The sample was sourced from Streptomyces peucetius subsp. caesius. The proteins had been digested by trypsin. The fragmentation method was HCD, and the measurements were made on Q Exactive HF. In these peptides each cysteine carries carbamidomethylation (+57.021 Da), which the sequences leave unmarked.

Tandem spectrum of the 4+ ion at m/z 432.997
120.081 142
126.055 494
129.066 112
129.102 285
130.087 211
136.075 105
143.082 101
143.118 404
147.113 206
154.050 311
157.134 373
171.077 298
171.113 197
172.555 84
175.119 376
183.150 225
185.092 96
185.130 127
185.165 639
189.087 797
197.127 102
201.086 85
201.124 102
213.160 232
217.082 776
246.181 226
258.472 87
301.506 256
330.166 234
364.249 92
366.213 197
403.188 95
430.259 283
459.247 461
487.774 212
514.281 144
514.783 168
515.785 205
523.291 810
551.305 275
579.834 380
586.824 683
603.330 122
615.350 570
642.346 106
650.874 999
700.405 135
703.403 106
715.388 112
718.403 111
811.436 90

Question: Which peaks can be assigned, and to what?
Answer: 147.113 = y1 +K | 703.403 = y6 | 430.259 = y7^2 +R | 487.774 = y8^2 +D | 523.291 = y9^2 +A | 579.834 = y10^2 +L | 615.350 = y11^2 +A | 650.874 = y12^2 +A | 700.405 = y13^2 +V | 217.082 = b2 +SE | 330.166 = b3 +L | 129.102 = y1-18 | 130.087 = y1-17 | 514.281 = y9-18^2 | 514.783 = y9-17^2 | 189.087 = a2 | 143.082 = internal AA | 143.118 = internal VA-28 | 157.134 = internal AL-28 | 171.113 = internal VA | 185.130 = internal AL | 185.165 = internal LV-28 | 201.086 = internal AE | 201.124 = internal VT | 213.160 = internal LV

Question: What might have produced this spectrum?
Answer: SELVAALADRAEVTRK [0.99]

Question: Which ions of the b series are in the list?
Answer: b2 and b3.

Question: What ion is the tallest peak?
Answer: The m/z 650.874 peak is y12^2, meaning the last 12 residues (AALADRAEVTRK), charge 2+.